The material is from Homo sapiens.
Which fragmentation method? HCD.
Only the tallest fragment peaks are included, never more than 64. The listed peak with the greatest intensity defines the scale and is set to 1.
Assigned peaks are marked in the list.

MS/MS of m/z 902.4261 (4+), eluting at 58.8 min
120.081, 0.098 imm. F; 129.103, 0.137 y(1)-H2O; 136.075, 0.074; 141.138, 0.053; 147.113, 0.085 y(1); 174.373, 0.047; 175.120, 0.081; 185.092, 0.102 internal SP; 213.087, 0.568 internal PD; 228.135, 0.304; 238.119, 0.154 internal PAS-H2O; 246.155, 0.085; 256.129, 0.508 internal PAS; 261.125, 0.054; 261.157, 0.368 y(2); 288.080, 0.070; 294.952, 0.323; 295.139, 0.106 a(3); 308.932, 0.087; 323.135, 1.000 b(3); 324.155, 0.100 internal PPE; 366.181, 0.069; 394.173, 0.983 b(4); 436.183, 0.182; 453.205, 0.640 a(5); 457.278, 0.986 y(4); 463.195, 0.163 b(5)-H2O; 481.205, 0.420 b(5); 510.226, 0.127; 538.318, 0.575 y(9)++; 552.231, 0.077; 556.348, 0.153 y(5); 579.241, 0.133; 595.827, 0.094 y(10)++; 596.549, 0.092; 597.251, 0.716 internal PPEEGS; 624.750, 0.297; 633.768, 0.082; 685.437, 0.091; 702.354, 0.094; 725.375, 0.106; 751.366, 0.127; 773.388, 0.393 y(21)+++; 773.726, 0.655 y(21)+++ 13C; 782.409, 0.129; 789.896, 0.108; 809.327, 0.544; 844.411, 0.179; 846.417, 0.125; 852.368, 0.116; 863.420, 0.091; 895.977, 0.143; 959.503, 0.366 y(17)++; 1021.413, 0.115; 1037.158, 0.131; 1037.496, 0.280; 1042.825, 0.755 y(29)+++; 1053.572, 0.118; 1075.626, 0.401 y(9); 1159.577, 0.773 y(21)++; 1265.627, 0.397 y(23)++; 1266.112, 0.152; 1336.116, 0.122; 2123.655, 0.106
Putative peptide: (pyro)-QNPASPPEEGSPDPDSTGALVEEEDPFFKVPVNK
Match confidence: highly likely, 90%
Modified residues: cyclisation to pyroglutamate on the N-terminus
Calculated monoisotopic mass: 3605.6686 Da
Error: +1.9 ppm
Backbone bonds with an ion: 12 of 33
Protein's organism: Homo sapiens
Observed mass: 3605.675 Da
Order not fixed by the main ion series: Q1-P3, P6-S11, P12-D13, P14-T17, G18-E24, P26-K29, P31-V32